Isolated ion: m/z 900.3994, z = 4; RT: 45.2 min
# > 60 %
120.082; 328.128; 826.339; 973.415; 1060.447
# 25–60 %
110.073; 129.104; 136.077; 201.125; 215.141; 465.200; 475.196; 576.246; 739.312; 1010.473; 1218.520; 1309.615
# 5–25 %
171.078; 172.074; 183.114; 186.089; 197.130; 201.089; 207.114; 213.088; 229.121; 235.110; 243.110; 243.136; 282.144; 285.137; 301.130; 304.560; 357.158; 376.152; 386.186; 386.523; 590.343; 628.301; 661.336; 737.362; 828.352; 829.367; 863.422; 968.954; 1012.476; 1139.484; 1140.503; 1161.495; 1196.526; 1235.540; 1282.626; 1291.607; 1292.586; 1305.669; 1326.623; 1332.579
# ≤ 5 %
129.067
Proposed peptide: EIFDRYGEEGLKGSGPSGGSGGGAN[+0.9840]GTSFSYTFHGD (medium, 65%); alternatively EIFDRYGEEGLKGSGPSGGSGGGANGTSFSYTFHGD picked at isotope +1 (very low, 20%)
From protein: DnaJ homolog subfamily B member 1 (DNAJB1, P25685)
Position in protein: 62-97
Explained peaks, assuming the first: imm(H) = 110.073, imm(F) = 120.082, internal GA = 129.067, imm(Y) = 136.077, internal GGG = 172.074, internal GGA = 186.089, internal SF-CO = 207.114, a2 = 215.141, internal SF = 235.110, internal GGGA = 243.110, b2 = 243.136, internal FH = 285.137, y3 = 328.128, internal TFH = 386.186, y4 = 475.196, y5 = 576.246, b5 = 661.336, y6 = 739.312, y7 = 826.339, b7-H2O = 863.422, b19++ = 968.954, y8 = 973.415, b8 = 1010.473, b20++ = 1012.476, y9 = 1060.447, y10 = 1161.495, b10 = 1196.526, y11 = 1218.520, b11-H2O = 1291.607, b11-NH3 = 1292.586, b11 = 1309.615

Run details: Source organism: Homo sapiens. Fragmentation method: HCD.